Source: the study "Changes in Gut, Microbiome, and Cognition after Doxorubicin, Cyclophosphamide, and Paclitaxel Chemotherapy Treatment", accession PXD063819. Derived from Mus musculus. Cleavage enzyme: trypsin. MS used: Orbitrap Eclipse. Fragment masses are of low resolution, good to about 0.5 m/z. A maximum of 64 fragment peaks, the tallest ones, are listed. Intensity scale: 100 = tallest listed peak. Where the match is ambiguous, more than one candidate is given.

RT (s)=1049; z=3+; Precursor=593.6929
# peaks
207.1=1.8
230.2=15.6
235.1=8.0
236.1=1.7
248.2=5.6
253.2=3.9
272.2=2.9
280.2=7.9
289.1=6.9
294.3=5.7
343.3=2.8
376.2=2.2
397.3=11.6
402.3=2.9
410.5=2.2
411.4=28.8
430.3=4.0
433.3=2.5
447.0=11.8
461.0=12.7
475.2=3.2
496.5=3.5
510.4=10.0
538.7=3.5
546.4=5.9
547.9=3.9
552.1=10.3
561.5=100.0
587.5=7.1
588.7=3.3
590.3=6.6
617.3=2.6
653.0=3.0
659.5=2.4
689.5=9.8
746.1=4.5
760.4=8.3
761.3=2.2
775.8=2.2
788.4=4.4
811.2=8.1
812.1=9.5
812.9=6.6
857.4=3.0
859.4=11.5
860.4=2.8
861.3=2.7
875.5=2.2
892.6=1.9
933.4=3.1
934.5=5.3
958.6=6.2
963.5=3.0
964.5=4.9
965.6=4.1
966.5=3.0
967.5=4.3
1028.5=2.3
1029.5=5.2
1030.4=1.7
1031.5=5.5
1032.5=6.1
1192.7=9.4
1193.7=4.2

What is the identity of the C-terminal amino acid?
Arginine (R).

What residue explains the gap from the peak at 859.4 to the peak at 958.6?
Measured gap 99.2 versus residue mass 99.1: a match to valine (V).

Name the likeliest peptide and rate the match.
(+229.16)-K(+229.16)PHVVTIAGENR - very strong, 99%

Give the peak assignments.
272.2: y2-NH3 | 289.1: y2 | 294.3: b1 2+ | 411.4: b3 2+ | 430.3: y8 2+ | 461.0: b4 2+ | 475.2: y4 | 510.4: b5 2+ | 546.4: y5 | 552.1: b6-H2O 2+ | 587.5: b1 | 588.7: b1 isotope | 653.0: b8 2+ | 659.5: y6 | 746.1: b10 2+ | 760.4: y7 | 761.3: y7 isotope | 859.4: y8 | 860.4: y8 isotope | 958.6: y9 | 1192.7: y11 | 1193.7: y11 isotope

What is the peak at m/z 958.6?
The signal at m/z 958.6 corresponds to y9, namely the last 9 residues (VVTIAGENR), charge 1+.